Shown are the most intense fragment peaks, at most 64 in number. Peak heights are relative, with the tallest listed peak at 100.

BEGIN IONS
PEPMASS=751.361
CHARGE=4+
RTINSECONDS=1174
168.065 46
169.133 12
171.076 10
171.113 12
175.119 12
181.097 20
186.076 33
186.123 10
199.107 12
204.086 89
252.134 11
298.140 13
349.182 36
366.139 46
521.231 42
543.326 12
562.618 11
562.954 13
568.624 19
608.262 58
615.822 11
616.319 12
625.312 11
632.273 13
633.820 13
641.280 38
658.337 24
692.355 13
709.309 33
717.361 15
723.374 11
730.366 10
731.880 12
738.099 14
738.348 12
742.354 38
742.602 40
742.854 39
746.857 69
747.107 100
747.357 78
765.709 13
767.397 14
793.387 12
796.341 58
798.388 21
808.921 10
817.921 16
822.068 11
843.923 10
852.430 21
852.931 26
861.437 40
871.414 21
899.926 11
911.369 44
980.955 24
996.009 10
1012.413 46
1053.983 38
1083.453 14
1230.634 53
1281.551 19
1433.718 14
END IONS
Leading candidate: QEKPAEK[Carbamidomethyl]PAETPVATSPTATDSTSGDSSR
Confidence: 20%
Could also be: QEK[Carbamidomethyl]PAEKPAETPVATSPTATDSTSGDSSR (confidence 20%); QE[Carbamidomethyl]KPAEKPAETPVATSPTATDSTSGDSSR (confidence 10%); QEKPAEKPAE[Carbamidomethyl]TPVATSPTATDSTSGDSSR (confidence 10%); other (confidence 40%)
Same sequence; the site is what is uncertain.
Fragment assignments, taking the likeliest candidate: 171.11 int. VA, 175.12 y1, 181.10 int. TP-H2O, 199.11 int. TP, 298.14 int. PAE, 349.18 y3, 521.23 y5, 608.26 y6, 632.27 y13-H2O(2+), 633.82 b11(2+), 641.28 y13(2+), 709.31 y7, 731.88 b13(2+), 746.86 prec-H2O(4+), 747.11 prec-NH3(4+), 747.36 prec-NH3(4+)+i, 767.40 b14(2+), 796.34 y8, 808.92 b15-H2O(2+), 817.92 b15(2+), 852.43 b16-H2O(2+), 852.93 b16-NH3(2+), 861.44 b16(2+), 911.37 y9, 996.01 b19(2+), 1012.41 y10, 1083.45 y11, 1281.55 y13

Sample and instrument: The peptides come from proteins digested with trypsin. Fragmented by HCD.